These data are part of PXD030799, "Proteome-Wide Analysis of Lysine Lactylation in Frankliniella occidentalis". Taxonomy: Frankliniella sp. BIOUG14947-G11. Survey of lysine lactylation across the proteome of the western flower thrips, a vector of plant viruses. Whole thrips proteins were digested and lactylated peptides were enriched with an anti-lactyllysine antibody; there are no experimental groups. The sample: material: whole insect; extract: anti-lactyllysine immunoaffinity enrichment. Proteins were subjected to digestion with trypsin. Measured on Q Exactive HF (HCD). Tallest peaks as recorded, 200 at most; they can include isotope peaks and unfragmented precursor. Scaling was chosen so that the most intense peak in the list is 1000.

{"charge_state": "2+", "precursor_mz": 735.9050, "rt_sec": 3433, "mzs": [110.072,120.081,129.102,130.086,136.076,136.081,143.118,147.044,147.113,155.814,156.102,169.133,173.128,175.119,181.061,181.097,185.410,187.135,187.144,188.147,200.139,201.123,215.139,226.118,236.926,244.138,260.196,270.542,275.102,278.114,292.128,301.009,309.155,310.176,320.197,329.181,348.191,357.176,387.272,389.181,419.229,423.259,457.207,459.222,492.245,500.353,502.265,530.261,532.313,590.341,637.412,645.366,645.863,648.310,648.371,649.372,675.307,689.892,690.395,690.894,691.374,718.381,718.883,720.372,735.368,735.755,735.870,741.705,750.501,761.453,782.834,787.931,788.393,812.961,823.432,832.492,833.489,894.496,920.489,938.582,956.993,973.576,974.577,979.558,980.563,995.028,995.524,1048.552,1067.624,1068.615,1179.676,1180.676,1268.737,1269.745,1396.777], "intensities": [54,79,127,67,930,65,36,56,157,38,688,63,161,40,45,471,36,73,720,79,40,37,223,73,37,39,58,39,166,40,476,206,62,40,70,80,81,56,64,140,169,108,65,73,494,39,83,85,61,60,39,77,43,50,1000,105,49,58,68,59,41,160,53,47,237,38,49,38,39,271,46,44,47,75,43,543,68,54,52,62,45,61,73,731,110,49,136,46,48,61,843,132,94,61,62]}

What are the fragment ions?
648.371 is y5+, 136.076 is imm. Y, 1179.676 is y9+, 979.558 is y8+, 832.492 is y7+, 492.245 is b3+, 292.128 is b2+, 761.453 is y6+, 419.229 is int. K[Lactyl]FA, 275.102 is b2-NH3+, 147.113 is y1+, 389.181 is int. PQY, 1180.676 is y9+ isotope, 129.102 is y1-H2O+, 980.563 is y8+ isotope, 423.259 is y3+, 649.372 is y5+ isotope, 502.265 is int. LPQY, 348.191 is int. K[Lactyl]F, 329.181 is int. QK[Lactyl], 120.081 is imm. F, 226.118 is int. PQ, 320.197 is int. K[Lactyl]F-CO, 833.489 is y7+ isotope, 130.086 is y1-NH3+, 532.313 is int. K[Lactyl]FAL, 590.341 is y9++, 260.196 is y2+, 920.489 is b7+, 1048.552 is b8+, 823.432 is b6+

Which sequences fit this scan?
YQK[Lactyl]FALPQYLK 0.90

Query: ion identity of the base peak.
The peak at m/z 648.371 is the ion y5+, which here means the last 5 residues (PQYLK), charge 1+.

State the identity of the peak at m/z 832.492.
At m/z 832.492 the ion is y7+, which denotes the last 7 residues (ALPQYLK), charge 1+.

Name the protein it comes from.
Alpha-S2-casein (CSN1S2, P02663, Bos taurus), residues 186 to 196.

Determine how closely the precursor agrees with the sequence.
The calculated value is m/z 735.9032, and the resulting error is +2.4 ppm.